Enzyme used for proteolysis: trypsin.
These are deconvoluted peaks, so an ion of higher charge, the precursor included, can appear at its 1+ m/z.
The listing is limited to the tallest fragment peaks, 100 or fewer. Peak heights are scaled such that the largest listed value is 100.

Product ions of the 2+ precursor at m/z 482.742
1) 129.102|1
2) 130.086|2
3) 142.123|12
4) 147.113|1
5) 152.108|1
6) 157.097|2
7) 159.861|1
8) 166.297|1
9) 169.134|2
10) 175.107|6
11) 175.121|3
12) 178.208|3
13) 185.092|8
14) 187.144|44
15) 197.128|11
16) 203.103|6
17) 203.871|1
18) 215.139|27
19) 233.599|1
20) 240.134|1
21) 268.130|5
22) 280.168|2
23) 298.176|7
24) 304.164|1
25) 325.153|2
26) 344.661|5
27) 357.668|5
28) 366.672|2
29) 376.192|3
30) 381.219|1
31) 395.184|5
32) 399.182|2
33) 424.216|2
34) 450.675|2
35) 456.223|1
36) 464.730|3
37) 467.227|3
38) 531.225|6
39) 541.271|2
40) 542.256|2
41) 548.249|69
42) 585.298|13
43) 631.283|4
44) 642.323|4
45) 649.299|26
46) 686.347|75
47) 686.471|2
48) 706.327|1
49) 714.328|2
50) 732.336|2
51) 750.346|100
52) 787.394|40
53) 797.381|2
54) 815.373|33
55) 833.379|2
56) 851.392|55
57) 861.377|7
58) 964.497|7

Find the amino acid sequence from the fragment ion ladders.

At charge 2+, a precursor m/z of 482.742 gives a neutral mass of 963.469 Da.

y ladder, starting at 19.018 for water plus a proton, read from the C-terminus:
y1 175.121: +156.103 = R
y2 304.164: +129.043 = E
y4 548.249: +244.085 = a gap (could be D + E, or M(+15.99) + P, in either order)
y5 649.299: +101.050 = T
y6 750.346: +101.047 = T
y7 851.392: +101.046 = T
From the last y ion up to MH+: 113.08 = L/I

That gives LTTT(244.085 Da)ER; these steps do not settle the rest. L is written for L/I.

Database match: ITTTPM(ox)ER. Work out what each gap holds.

PM(ox) weighs 244.088, for the gap of 244.085.
The whole peptide comes to 963.470 Da, against 963.469 measured.

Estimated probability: 0.99
Annotation: internal TT-CO = 175.11 | y1 = 175.12 | internal TT-H2O = 185.09 | a2 = 187.14 | b2-H2O = 197.13 | internal TT = 203.10 | b2 = 215.14 | b3-H2O = 298.18 | y2 = 304.16 | y5^2+ = 325.15 | y6-H2O^2+ = 366.67 | y4-NH3 = 531.23 | y4 = 548.25 | y5-CH4SO = 585.30 | y5-H2O = 631.28 | y5 = 649.30 | y6-CH4SO = 686.35 | y6-H2O = 732.34 | y6 = 750.35 | y7-CH4SO = 787.39 | y7-H2O = 833.38 | y7 = 851.39